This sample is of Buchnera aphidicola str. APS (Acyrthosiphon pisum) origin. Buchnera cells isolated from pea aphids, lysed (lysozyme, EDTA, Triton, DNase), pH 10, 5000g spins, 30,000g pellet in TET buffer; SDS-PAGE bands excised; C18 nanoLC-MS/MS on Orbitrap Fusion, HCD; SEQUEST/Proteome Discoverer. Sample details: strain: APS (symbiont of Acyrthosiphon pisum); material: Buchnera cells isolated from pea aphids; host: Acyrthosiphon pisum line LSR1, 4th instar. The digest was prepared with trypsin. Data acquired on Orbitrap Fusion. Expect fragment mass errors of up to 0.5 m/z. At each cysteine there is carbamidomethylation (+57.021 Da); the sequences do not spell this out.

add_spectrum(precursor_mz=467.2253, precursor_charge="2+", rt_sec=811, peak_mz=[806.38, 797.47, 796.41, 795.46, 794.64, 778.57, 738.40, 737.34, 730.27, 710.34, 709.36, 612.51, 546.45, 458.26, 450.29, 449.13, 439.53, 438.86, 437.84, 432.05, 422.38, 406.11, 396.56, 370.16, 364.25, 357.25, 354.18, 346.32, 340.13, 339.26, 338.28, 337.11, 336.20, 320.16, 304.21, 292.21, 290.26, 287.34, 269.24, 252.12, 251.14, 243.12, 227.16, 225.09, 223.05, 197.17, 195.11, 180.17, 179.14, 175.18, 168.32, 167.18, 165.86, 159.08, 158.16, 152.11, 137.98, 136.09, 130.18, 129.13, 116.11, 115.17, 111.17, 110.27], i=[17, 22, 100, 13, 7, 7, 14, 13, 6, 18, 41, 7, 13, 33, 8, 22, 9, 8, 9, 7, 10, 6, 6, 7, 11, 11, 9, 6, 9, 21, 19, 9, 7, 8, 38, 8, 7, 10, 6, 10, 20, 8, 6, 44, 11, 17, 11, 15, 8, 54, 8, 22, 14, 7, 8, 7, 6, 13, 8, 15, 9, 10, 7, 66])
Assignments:
| m/z | ion |
|---|---|
| 175.18 | y1 +R |
| 304.21 | y2 +E |
| 546.45 | y4 +LE |
| 709.36 | y5 +Y |
| 796.41 | y6 +S |
| 225.09 | b2 +HS |
| 158.16 | y1-NH3 |
| 370.16 | b3-H2O |
| 197.17 | a2 |
| 458.26 | precursor-H2O++ |
| 136.09 | Y immonium |
| 710.34 | y5 13C |
| 797.47 | y6 13C |
Candidates: {"HSYLEER": 0.99}
Modifications: none; Elemental formula: C40H60N12O14; Calculated mass: 932.4352 Da; Share of listed intensity explained: 41%; Protein: ATP synthase gamma chain (atpG, P57123); Position in protein: 65-71; Residues the ladder does not order: L4-E5